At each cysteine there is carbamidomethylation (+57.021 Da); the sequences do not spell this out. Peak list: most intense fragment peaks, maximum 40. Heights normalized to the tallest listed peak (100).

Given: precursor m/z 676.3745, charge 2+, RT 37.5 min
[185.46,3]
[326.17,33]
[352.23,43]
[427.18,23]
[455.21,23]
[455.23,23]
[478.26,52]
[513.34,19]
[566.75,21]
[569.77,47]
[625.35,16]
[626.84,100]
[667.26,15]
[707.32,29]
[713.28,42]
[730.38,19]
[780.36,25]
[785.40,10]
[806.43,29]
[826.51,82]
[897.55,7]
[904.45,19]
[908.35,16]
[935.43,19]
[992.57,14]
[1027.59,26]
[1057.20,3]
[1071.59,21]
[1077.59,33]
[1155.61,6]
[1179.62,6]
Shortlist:
  VPEEAPLDLIQK [99%]
Elemental formula: C61H102N14O20 | Mass error: -3.7 ppm | Explained intensity: 35%
Interpreted peaks:
m/z 326.17: b3
m/z 455.21: b4
m/z 626.84: y11^2
m/z 826.51: y7
m/z 897.55: y8
m/z 1077.59: b10
m/z 1155.61: y10

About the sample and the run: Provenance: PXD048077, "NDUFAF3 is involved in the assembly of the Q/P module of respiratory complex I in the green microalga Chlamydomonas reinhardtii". Species: Chlamydomonas reinhardtii. Sample details: material: purified mitochondria; extract: immunoprecipitation eluate. Proteolytic enzyme: trypsin. What were the spectra measured on? Q Exactive.